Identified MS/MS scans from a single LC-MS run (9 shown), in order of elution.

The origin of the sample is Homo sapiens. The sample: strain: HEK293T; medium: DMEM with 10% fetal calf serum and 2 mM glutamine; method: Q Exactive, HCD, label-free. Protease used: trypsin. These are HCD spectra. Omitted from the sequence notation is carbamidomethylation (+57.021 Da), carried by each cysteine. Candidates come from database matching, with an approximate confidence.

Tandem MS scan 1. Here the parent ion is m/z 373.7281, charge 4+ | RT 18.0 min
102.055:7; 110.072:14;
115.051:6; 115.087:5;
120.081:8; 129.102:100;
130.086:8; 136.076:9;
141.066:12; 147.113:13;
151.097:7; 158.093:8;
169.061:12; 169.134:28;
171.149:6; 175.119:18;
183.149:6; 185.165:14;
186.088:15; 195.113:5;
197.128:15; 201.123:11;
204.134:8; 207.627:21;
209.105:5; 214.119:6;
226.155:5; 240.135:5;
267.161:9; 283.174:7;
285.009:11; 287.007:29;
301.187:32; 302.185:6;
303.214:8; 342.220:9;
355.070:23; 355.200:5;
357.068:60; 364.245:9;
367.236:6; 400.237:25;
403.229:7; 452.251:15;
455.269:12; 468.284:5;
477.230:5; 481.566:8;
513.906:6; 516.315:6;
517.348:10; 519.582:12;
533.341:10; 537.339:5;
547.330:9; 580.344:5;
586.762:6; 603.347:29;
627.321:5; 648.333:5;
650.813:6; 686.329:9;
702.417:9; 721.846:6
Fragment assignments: Imm-E (102.055), y1-H2O (129.102), y1-NH3 (130.086), y1 (147.113), y3++ (151.097), y2 (204.134), b2 (226.155), y8+++ (267.161), y3 (301.187), int PEK (355.200), y8++ (400.237), b4 (452.251), y13+++ (455.269), int PEKL (468.284), y5 (516.315), b5 (580.344), y6 (603.347), y7 (702.417)
Call: KPPEKLPVSSKPGK
Certainty: 99%
Taxon: Homo sapiens

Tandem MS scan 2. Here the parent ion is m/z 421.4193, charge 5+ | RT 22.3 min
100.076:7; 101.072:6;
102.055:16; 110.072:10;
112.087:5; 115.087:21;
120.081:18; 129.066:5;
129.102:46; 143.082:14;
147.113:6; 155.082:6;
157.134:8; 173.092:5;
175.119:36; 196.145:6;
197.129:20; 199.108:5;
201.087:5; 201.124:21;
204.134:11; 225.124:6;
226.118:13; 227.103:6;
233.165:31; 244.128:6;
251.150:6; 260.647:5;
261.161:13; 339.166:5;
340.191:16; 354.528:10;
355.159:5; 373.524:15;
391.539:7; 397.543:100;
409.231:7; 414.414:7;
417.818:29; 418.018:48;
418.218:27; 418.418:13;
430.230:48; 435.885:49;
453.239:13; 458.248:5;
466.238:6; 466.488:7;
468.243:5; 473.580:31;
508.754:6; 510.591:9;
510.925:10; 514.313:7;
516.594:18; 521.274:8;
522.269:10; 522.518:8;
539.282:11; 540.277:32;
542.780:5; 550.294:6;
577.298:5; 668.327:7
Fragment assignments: a1 (101.072), Imm-E (102.055), Imm-H (110.072), Imm-R-NH3 (112.087), int AE-CO (173.092), y1 (175.119), int PE-CO (199.108), int AE (201.087), b2-NH3 (225.124), int PE (227.103), int DK (244.128), b3-H2O (339.166), y6++ (340.191), y9+++ (354.528), y10+++ (397.543), y3 (409.231), p-H2O^5 (417.818), p-NH3^5 (418.018), p-NH3^5 isotope (418.218), p-NH3^5 2nd isotope (418.418), y11+++ (435.885), y8++ (453.239), b4-NH3 (468.243), y12+++ (473.580), y13+++ (516.594), b5-NH3 (539.282), y14+++ (540.277), b6-NH3 (668.327)
Call: QLDKAELDERPEGGRPHR
Certainty: 99%
Taxon: Homo sapiens

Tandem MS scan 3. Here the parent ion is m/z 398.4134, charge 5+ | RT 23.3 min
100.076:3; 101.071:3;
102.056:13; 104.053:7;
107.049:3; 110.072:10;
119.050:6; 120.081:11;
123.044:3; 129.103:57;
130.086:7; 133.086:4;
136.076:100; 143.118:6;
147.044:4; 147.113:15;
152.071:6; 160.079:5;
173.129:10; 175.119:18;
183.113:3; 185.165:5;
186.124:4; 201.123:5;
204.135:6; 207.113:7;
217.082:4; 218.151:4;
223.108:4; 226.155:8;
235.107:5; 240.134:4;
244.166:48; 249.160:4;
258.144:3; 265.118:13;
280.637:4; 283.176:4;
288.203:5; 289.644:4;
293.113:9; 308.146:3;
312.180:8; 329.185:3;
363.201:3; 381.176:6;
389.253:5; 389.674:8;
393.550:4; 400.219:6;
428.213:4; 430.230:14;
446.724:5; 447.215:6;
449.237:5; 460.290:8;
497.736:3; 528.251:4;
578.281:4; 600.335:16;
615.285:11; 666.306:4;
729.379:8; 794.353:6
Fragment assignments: Imm-Q (101.071), Imm-E (102.056), Imm-H (110.072), b2++ (129.103), Imm-Y (136.076), y1 (175.119), y4-H2O++ (280.637), y4++ (289.644), y2 (312.180), y7++ (447.215), y3 (449.237), y8++ (497.736), y4 (578.281), y6 (794.353)
Call: KKVLAQYYTVTDEHHR
Certainty: 99%
Taxon: Homo sapiens

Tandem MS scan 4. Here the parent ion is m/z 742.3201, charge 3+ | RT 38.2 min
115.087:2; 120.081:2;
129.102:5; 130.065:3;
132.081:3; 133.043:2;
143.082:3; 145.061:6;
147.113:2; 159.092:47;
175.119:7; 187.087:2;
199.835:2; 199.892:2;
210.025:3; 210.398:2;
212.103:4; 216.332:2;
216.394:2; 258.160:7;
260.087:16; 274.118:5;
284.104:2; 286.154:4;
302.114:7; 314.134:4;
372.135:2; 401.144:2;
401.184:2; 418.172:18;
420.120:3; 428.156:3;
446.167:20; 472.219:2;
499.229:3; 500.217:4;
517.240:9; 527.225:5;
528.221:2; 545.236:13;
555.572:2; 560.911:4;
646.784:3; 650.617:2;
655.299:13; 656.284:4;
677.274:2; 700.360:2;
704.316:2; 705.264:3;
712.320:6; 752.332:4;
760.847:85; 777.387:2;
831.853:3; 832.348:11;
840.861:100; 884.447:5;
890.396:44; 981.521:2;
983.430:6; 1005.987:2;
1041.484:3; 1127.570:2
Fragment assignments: Imm-F (120.081), Imm-C(cam) (133.043), b2 (145.061), Imm-W (159.092), y1 (175.119), int PN (212.103), int WV-CO (258.160), b3 (260.087), int DW-CO (274.118), int WV (286.154), int DW (302.114), int CPN (372.135), int DWV (401.184), a4 (418.172), b4-H2O (428.156), b4 (446.167), a5 (517.240), b5-H2O (527.225), b5 (545.236), y11-NH3++ (646.784), y11++ (655.299), a6 (677.274), b6 (705.264), y12++ (712.320), y13-NH3++ (752.332), y13++ (760.847), y6-NH3 (777.387), y14-H2O++ (831.853), y14-NH3++ (832.348), y14++ (840.861), y15++ (890.396), y16++ (983.430)
Call: SGDWVCPNPSCGNMNFARR
Certainty: 90%
Taxon: Homo sapiens

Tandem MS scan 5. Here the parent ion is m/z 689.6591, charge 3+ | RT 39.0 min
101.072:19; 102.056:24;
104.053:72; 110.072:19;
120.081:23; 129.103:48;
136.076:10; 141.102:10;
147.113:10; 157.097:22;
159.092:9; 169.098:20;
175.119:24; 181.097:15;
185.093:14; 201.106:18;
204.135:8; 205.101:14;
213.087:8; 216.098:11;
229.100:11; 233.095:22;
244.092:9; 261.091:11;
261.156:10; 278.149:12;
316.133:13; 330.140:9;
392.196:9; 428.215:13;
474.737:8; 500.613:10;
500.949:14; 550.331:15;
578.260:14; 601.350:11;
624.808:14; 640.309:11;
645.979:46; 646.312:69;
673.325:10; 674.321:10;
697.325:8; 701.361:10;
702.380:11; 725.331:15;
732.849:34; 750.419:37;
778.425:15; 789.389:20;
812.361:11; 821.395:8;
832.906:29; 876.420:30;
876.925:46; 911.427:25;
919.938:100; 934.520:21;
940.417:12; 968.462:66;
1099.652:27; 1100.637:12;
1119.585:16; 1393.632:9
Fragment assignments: Imm-E (102.056), Imm-M (104.053), Imm-F (120.081), Imm-W (159.092), y1 (175.119), a2 (201.106), b2 (229.100), b3 (316.133), y10++ (624.808), y17+++ (645.979), y17+++ isotope (646.312), y12++ (732.849), y13++ (789.389), y6 (821.395), y14++ (832.906), y15++ (876.420), y15++ isotope (876.925), y16-NH3++ (911.427), y16++ (919.938), y17++ (968.462)
Call: MPSSSLSESSPRPSFWER
Certainty: 99%
Taxon: Homo sapiens

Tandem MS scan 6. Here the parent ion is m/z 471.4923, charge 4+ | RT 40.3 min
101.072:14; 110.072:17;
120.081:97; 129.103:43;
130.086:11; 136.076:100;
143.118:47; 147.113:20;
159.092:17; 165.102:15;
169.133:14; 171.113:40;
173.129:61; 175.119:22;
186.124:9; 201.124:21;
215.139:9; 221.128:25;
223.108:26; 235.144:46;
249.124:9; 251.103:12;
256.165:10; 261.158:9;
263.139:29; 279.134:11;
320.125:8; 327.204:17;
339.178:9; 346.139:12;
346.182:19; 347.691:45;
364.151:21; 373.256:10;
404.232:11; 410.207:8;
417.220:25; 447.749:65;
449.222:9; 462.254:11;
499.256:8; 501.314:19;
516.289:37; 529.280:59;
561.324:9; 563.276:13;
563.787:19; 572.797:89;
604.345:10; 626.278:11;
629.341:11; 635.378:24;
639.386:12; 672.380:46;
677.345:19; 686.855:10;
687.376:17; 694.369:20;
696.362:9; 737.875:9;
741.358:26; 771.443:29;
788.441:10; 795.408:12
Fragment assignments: Imm-H (110.072), Imm-F (120.081), Imm-Y (136.076), int IS-CO (173.129), y1 (175.119), int IS (201.124), int FT-CO (221.128), int SY-CO (223.108), a2 (235.144), int FT (249.124), int SY (251.103), b2 (263.139), y5-NH3++ (339.178), int FTD-H2O (346.139), y5++ (347.691), int FTD (364.151), y6++ (404.232), b3 (410.207), y7++ (447.749), y8++ (529.280), y9-H2O++ (563.787), y9++ (572.797), b5 (626.278), y10++ (629.341), y5-NH3 (677.345), y11++ (686.855), y5 (694.369)
Call: YVFTDISYSIPHRER
Certainty: 99%
Taxon: Homo sapiens

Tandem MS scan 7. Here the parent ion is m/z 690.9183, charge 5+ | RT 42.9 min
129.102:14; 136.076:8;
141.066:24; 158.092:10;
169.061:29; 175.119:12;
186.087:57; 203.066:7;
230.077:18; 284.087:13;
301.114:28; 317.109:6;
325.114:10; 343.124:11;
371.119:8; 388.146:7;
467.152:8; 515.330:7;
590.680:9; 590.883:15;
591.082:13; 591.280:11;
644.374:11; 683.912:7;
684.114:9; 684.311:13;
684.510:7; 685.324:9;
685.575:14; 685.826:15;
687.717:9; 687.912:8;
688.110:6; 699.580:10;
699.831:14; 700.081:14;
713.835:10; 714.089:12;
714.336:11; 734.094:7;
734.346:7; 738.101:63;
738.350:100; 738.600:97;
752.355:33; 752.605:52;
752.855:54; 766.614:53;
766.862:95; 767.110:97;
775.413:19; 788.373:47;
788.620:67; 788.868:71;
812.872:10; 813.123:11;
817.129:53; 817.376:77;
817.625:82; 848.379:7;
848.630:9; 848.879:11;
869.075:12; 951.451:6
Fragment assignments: Imm-Y (136.076), a2 (158.092), b2-NH3 (169.061), y1 (175.119), b2 (186.087), b3-NH3 (284.087), b3 (301.114), b4-NH3 (371.119), b4 (388.146), y4 (515.330), y5 (644.374), y12-H2O++ (752.855), y6 (775.413), y24+++ (951.451)
Call: ANDSGGPGGPSPSERDRQYCELCGKMENLLR
Certainty: 90%
Taxon: Homo sapiens

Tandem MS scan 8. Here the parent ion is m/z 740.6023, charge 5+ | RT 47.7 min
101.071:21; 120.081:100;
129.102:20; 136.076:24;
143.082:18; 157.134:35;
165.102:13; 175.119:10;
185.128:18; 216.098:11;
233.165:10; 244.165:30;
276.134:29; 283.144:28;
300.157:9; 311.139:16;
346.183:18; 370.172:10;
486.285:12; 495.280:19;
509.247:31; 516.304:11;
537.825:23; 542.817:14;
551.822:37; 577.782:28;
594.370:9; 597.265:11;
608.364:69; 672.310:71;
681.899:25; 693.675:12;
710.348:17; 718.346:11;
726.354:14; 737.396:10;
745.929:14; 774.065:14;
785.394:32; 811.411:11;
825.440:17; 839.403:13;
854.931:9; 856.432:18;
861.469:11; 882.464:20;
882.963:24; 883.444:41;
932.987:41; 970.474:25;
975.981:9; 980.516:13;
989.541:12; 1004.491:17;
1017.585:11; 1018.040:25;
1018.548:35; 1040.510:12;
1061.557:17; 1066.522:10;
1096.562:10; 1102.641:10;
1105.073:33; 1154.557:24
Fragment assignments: Imm-Q (101.071), Imm-F (120.081), y1-H2O (129.102), a2 (157.134), b2 (185.128), int QS (216.098), y2 (244.165), int FQ (276.134), b10++ (495.280), b11-H2O++ (542.817), b11++ (551.822), b12++ (608.364), b13++ (681.899), b14++ (745.929), y14++ (825.440), b17++ (861.469), y15++ (882.464), y15++ isotope (882.963), y16++ (932.987), y18++ (1018.040), y18++ isotope (1018.548), y19++ (1061.557), y20-NH3++ (1096.562), b11 (1102.641), y20++ (1105.073)
Call: AIKGPHLANSILFQSSGLTNGIIEEKDIHEELPK
Certainty: 90%
Taxon: Homo sapiens

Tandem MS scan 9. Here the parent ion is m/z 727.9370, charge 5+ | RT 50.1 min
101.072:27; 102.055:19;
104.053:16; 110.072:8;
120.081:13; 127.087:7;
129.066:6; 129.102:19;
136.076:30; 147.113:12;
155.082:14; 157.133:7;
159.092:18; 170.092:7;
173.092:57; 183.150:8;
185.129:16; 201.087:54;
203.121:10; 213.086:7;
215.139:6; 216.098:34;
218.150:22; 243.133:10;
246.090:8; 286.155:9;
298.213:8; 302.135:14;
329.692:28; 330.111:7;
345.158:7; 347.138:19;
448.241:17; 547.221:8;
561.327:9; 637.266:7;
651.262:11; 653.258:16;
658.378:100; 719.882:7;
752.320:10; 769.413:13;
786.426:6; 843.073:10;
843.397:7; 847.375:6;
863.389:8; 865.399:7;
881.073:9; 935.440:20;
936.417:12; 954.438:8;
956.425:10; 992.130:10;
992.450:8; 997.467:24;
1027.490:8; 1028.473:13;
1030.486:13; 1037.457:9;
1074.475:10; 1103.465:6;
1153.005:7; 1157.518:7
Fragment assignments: Imm-Q (101.072), Imm-E (102.055), Imm-M (104.053), Imm-H (110.072), y1-H2O (129.102), Imm-Y (136.076), y1 (147.113), Imm-W (159.092), a2 (173.092), b2 (201.087), int LT (215.139), int TN (216.098), y2 (218.150), int NM (246.090), int VW (286.155), b3 (302.135), y6++ (329.692), int NMV (345.158), int TNM (347.138), y4 (448.241), b5 (547.221), y5 (561.327), int WYDW (651.262), y6 (658.378), y7-NH3 (769.413), y23+++ (935.440), y24+++ (997.467), y25+++ (1030.486)
Call: AETNMVWYDWMRPSHAQLHSDYMQPLTEAK
Certainty: 90%
Taxon: Homo sapiens